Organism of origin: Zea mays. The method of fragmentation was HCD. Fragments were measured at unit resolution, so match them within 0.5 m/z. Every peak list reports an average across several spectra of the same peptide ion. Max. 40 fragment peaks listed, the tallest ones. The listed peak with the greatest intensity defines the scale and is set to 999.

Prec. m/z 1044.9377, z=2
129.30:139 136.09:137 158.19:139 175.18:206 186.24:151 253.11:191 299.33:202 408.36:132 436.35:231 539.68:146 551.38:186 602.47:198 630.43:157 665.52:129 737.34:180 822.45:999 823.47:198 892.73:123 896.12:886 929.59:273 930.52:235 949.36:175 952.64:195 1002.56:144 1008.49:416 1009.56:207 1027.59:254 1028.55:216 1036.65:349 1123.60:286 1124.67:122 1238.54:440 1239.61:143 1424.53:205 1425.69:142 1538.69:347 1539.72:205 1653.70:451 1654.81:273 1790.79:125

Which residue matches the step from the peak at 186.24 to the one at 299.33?
The interval measures 113.09 and matches leucine or isoleucine (L/I), residue mass 113.08.

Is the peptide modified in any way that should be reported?
No modification to report.

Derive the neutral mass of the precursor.
Result 2087.861 Da; calc: (m/z − 1.00728) × 2.

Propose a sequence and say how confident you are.
NALHDNWDDADGYYTYR (99%)

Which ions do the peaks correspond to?
y6: 822.45
y14^2: 896.12
y13: 1653.70
y10: 1238.54
y8: 1008.49
y12: 1538.69
y9: 1123.60
y13 M+1: 1654.81
b4: 436.35
y8 M+1: 1009.56
y1: 175.18
y11: 1424.53
y12 M+1: 1539.72
b3: 299.33
y4: 602.47
y15^2: 952.64
b5: 551.38
b8-NH3: 949.36
b2: 186.24
y10 M+1: 1239.61
y11 M+1: 1425.69
a2 or y1-NH3: 158.19
Y immonium: 136.09
a4: 408.36
b6: 665.52
y14: 1790.79
y9 M+1: 1124.67

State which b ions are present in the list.
b2, b3, b4, b5 and b6.

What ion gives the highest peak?
m/z 822.45 is labelled y6, which refers to the last 6 residues (GYYTYR), charge 1+.

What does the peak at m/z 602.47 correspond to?
At m/z 602.47: y4, corresponding to the last 4 residues (YTYR), charge 1+.

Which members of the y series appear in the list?
y1, y4, y6, y8, y9, y10, y11, y12, y13, y14 and y15.